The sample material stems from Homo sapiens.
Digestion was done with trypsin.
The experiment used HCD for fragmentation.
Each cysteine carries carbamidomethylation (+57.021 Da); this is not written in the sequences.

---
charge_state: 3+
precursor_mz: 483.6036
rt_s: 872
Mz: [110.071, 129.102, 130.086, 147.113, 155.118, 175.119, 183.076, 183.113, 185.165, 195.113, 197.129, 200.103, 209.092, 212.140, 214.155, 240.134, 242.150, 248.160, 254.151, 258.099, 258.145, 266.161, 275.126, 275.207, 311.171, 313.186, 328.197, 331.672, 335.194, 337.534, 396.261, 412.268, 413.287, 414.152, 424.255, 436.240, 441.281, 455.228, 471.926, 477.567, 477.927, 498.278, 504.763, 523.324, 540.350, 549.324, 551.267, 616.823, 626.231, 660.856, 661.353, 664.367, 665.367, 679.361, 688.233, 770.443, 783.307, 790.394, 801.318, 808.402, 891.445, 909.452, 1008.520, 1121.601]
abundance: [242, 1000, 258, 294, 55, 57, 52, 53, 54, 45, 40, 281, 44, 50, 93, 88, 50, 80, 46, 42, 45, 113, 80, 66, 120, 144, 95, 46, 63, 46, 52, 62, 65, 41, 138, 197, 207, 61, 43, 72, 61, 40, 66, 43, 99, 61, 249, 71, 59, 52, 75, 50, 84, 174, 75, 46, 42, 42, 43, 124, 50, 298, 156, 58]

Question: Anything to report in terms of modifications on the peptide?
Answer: Yes (deamidation on N9).

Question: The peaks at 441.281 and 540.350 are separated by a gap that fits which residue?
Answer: The gap comes to 99.069. The residue that fits is valine (V), residue mass 99.068.

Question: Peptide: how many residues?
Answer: 13 residues.

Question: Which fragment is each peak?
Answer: y1-H2O = 129.10; y1-NH3 = 130.09; y1 = 147.11; b2-NH3 = 183.11; AQ internal = 200.10; b4-H2O++ = 212.14; QI-CO internal = 214.16; EK-H2O internal = 240.13; QI internal = 242.15; y2 = 248.16; EK internal = 258.15; b3-NH3 = 311.17; AQI internal = 313.19; b3 = 328.20; y6-NH3++ = 331.67; y3 = 335.19; a4 = 413.29; b4-NH3 = 424.26; y4 = 436.24; b4 = 441.28; y8++ = 455.23; parent-NH3+++ = 477.93; b9-H2O++ = 498.28; y9++ = 504.76; b5-NH3 = 523.32; b5 = 540.35; y5 = 551.27; y11-NH3++ = 616.82; y12++ = 660.86; y6-H2O = 661.35; y6 = 679.36; b7 = 770.44; y7-H2O = 790.39; y7 = 808.40; y8-H2O = 891.45; y8 = 909.45; y9 = 1008.52; y10 = 1121.60

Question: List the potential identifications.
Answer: {"KAQIVTEKN[Deamidated]TSTK": "very strong, 99%"}

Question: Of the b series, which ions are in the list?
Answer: b3, b4, b5 and b7.

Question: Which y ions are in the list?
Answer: y1, y2, y3, y4, y5, y6, y7, y8, y9, y10 and y12.